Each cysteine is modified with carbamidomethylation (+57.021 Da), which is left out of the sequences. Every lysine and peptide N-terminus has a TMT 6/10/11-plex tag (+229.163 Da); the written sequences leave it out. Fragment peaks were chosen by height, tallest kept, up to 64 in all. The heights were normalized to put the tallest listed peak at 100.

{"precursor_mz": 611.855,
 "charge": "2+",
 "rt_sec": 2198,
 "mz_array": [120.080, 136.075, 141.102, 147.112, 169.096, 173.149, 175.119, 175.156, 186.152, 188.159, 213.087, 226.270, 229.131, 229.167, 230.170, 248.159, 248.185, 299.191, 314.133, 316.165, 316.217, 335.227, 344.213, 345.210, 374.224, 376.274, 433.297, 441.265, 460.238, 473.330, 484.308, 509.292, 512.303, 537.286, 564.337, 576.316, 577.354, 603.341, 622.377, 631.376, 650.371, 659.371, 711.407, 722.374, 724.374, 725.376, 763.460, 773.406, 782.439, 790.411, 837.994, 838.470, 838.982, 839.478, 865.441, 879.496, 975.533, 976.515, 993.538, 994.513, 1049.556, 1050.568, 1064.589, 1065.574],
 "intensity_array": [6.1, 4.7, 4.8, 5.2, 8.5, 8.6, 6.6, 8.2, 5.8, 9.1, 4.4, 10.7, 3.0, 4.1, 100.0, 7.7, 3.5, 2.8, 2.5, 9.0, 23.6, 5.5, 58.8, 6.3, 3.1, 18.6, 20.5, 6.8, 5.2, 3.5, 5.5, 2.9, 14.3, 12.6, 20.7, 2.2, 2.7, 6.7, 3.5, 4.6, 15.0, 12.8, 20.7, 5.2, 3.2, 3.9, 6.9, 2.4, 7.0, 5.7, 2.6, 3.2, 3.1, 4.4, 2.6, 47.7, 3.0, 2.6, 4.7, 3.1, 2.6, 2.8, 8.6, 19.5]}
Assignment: NPAFMGK (almost certain, 99%)
Monoisotopic mass: 1221.6946 Da | Observed mass: 1221.695 Da | Residues whose order the peaks leave open: none
Peak assignments: 376.274 = y1 +K, 433.297 = y2 +G, 564.337 = y3 +M, 711.407 = y4 +F, 782.439 = y5 +A, 879.496 = y6 +P, 344.213 = b1 +N, 441.265 = b2 +P, 512.303 = b3 +A, 659.371 = b4 +F, 790.411 = b5 +M, 316.217 = a1, 484.308 = a3, 631.376 = a4, 603.341 = parent-NH3 2+, 141.102 = internal PA-CO, 169.096 = internal PA, 316.165 = internal PAF, 120.080 = imm(F), 230.170 = tag ion

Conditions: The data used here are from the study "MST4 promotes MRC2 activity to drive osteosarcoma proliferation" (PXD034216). The sample was prepared from Homo sapiens. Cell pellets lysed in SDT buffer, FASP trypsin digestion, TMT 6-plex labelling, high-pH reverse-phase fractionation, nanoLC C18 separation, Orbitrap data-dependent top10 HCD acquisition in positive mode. Sample details: strain: SaOS-2; material: osteosarcoma cells; tmt mix: MST4 overexpression and empty vector control, three replicates each. The proteins were cleaved with trypsin. Spectra were recorded on Orbitrap Fusion using HCD fragmentation.